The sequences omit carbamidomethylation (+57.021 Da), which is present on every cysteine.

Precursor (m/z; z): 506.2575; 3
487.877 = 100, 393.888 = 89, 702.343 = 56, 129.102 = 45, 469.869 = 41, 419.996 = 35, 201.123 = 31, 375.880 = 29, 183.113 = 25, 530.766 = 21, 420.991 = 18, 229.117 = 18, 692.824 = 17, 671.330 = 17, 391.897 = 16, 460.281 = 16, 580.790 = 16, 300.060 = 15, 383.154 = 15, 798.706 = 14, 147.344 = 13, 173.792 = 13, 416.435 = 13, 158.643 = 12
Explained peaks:
ion	m/z
y9 2+	530.766
y12 2+ +DEV	702.343
b2 +LD	229.117
y1-H2O	129.102
a2	201.123
Top hit: LDEVEEERKGANK (highly likely)
PTMs: none
Formula: C62H105N19O25
Theoretical neutral mass: 1515.7529 Da
Mass error: -1.5 ppm
Matched intensity: 25%
Bond coverage: 3 of 12
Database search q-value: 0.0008
Taxon: Bacillus atrophaeus
Observed mass: 1515.751 Da
Stretches of unproven order: E3-V4, E5-K13

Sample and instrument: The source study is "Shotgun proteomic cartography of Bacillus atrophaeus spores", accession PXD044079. Source species: Bacillus atrophaeus ATCC 9372. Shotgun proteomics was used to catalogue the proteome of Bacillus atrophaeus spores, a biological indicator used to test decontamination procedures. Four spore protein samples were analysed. The protease used was trypsin. MS/MS acquired on Q Exactive HF.